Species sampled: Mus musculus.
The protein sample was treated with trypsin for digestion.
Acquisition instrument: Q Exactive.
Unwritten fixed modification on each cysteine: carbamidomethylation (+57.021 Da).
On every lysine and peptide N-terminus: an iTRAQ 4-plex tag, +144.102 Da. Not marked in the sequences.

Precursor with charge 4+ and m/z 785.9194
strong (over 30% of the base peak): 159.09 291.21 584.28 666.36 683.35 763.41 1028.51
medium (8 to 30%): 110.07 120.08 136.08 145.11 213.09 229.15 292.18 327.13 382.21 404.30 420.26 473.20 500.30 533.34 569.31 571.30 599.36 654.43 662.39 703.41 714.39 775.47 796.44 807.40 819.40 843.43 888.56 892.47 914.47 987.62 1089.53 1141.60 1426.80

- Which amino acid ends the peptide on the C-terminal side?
  It is lysine (K).

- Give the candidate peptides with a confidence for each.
  * NIQVDEANLLTWQGLIVPDNPPYDK | 99%

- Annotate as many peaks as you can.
  imm Y 136.08
cleaved tag 145.11
imm W 159.09
internal PD 213.09
y1 291.21
internal PDN 327.13
y5++ 382.21
internal PPYD 473.20
b3 500.30
y3 569.31
b4 599.36
y4 666.36
b5 714.39
y5 763.41
b6 843.43
b7 914.47
b8 1028.51
y8 1089.53
b9 1141.60